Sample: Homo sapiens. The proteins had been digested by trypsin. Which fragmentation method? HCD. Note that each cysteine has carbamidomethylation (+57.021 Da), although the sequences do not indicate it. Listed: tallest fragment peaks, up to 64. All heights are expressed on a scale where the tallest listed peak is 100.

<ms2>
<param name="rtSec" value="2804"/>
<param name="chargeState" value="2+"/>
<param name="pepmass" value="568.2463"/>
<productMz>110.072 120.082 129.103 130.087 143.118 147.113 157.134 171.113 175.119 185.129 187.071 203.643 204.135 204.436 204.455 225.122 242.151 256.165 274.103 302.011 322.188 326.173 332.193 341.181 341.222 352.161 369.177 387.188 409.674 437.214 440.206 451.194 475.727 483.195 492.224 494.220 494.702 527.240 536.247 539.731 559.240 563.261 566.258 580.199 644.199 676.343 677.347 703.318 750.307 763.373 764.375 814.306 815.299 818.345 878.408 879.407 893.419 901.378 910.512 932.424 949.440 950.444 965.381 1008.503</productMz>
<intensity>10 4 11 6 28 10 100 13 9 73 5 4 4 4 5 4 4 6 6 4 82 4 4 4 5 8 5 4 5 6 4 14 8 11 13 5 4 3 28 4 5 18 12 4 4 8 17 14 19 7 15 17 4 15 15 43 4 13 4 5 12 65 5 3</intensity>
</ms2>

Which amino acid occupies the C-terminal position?
The residue is arginine (R).

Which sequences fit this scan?
GLM(ox)DHEDFR [99%]

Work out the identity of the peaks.
175.119 y1 | 322.188 y2 | 437.214 y3 | 566.258 y4 | 703.318 y5 | 352.161 y5++ | 818.345 y6 | 409.674 y6++ | 965.381 y7 | 483.195 y7++ | 539.731 y8++ | 171.113 b2 | 814.306 b7 | 901.378 y7-CH4SO | 451.194 y7-CH4SO++ | 369.177 b4-CH4SO | 750.307 b7-CH4SO | 143.118 a2 | 536.247 p-CH4SO++ | 559.240 p-H2O++ | 110.072 imm(H) | 120.082 imm(F)

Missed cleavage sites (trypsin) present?
Zero.